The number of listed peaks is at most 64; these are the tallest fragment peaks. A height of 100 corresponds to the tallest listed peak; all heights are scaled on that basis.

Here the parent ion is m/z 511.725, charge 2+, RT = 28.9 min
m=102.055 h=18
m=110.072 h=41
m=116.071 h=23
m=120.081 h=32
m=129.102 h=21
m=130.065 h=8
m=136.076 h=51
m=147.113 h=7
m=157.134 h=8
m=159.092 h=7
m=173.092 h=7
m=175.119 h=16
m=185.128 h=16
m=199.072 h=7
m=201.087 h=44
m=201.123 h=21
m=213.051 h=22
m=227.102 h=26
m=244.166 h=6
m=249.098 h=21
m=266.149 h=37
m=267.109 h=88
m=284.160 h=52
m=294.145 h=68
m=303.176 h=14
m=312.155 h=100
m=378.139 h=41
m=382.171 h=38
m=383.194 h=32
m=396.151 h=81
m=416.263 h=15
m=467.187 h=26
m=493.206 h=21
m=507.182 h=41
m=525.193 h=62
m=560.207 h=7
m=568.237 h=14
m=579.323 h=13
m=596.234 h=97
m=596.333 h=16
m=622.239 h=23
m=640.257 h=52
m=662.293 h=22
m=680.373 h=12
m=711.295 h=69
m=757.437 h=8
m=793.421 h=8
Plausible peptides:
#1 (-17.03)-QSIAEEHEP (confidence 99%)
Modifications: cyclisation to pyroglutamate on the N-terminus
Monoisotopic mass: 1021.4353 Da
Share of listed intensity explained: 52%
Cleavages seen: 5 of 8
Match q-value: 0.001
Source protein: RRM domain-containing protein (BN1205_025340, B9PHI3)
Residues: 134-142
Taxon: Toxoplasma gondii
Neutral mass: 1021.435 Da
Order taken from the database: Q1-S2, H7-E8
Assigned peaks: 116.07 [y1] | 382.17 [y3] | 640.26 [y5] | 711.30 [y6] | 199.07 [b2] | 312.16 [b3] | 383.19 [b4] | 227.10 [y2-H2O] | 493.21 [y4-H2O] | 294.15 [b3-H2O] | 284.16 [a3] | 378.14 [int EEH-H2O] | 396.15 [int EEH] | 467.19 [int AEEH] | 525.19 [int EEHE] | 102.06 [immonium E] | 110.07 [immonium H]

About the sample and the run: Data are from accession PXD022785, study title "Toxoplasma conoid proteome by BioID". Source species: Toxoplasma gondii RH. Digestion protease: trypsin. Instrument for these spectra: Q Exactive.